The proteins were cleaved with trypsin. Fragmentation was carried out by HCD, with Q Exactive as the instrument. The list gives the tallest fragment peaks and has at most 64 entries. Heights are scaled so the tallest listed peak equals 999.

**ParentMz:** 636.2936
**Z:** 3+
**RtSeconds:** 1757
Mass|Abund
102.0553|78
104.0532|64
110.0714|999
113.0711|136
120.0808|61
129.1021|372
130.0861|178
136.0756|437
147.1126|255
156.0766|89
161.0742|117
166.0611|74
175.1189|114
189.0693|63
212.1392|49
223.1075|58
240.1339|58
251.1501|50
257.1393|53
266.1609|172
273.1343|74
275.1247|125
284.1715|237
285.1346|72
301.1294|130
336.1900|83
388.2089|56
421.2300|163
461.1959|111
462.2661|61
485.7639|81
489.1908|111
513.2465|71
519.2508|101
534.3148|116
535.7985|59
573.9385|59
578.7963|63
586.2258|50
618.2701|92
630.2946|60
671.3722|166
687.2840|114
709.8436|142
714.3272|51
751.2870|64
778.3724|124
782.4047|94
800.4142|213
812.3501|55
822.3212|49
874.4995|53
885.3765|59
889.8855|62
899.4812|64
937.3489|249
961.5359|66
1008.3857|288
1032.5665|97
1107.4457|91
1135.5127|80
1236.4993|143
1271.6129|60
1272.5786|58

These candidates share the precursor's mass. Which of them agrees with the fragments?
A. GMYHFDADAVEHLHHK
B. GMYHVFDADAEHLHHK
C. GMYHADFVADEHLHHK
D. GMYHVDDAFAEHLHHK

Which one? A, GMYHFDADAVEHLHHK. In terms of matched b and y ions, the counts are 23 for A, 16 for B, 17 for C and 15 for D.

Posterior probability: 0.99
Matched peaks:
y1 147.1126
y2 284.1715
y3 421.2300
y4 534.3148
y5 671.3722
y5^2 336.1900
y6 800.4142
y7 899.4812
y8^2 485.7639
y10^2 578.7963
y11 1271.6129
y12^2 709.8436
y13^2 778.3724
y13^3 519.2508
b2 189.0693
b4 489.1908
b6 751.2870
b7 822.3212
b8 937.3489
b9 1008.3857
b10 1107.4457
b11 1236.4993
b12^2 687.2840
b14^2 812.3501
y1-H2O 129.1021
y1-NH3 130.0861
y2-H2O 266.1609
y6-H2O 782.4047
a2 161.0742
a4 461.1959
prec-H2O^3 630.2946
internal-HL 251.1501
internal-HF-CO 257.1393
internal-YH-CO 273.1343
internal-HH 275.1247
internal-HF 285.1346
internal-YH 301.1294
internal-HLH 388.2089
Imm-E 102.0553
Imm-M 104.0532
Imm-H 110.0714
Imm-F 120.0808
Imm-Y 136.0756